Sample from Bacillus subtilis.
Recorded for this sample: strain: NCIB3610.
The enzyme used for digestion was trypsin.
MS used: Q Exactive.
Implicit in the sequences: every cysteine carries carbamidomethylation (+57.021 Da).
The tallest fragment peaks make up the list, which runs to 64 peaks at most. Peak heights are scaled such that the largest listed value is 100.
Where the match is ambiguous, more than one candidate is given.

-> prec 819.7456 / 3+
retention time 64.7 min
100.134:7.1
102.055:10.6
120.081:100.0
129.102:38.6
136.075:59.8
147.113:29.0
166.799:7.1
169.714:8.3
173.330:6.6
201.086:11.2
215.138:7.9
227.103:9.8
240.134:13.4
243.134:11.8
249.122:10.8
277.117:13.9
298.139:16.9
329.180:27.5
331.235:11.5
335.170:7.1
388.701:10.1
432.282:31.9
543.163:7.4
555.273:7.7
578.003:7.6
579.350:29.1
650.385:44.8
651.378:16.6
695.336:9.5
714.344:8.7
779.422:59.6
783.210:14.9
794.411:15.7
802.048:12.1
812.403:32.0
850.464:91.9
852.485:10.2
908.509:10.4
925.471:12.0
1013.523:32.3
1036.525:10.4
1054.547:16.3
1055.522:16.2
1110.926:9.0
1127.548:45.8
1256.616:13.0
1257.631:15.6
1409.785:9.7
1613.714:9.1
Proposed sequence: EKAPEASVLEFENYAEAFTALK - 99%
Formula: C112H169N25O37
Monoisotopic mass: 2456.2111 Da
Precursor mass error: +1.6 ppm
Matched intensity: 76%
Bond coverage: 13 of 21
Protein match: ABC transporter glutamine-binding protein GlnH (glnH, O34563)
Protein positions: 174-195
Fragment assignments: 102.055 (a1); 120.081 (immonium F); 129.102 (y1-H2O); 136.075 (immonium Y); 147.113 (y1); 201.086 (int(EA)); 215.138 (int(LE-CO)); 227.103 (int(PE)); 240.134 (b2-H2O); 243.134 (int(LE)); 249.122 (int(FT)); 277.117 (int(EF)); 298.139 (int(APE)); 329.180 (b3); 331.235 (y3); 432.282 (y4); 555.273 (b5); 579.350 (y5); 650.385 (y6); 695.336 (b7-H2O); 714.344 (b13-NH3^2+); 779.422 (y7); 794.411 (b8-H2O); 812.403 (b8); 850.464 (y8); 1013.523 (y9); 1036.525 (b10-H2O); 1054.547 (b10); 1256.616 (y11)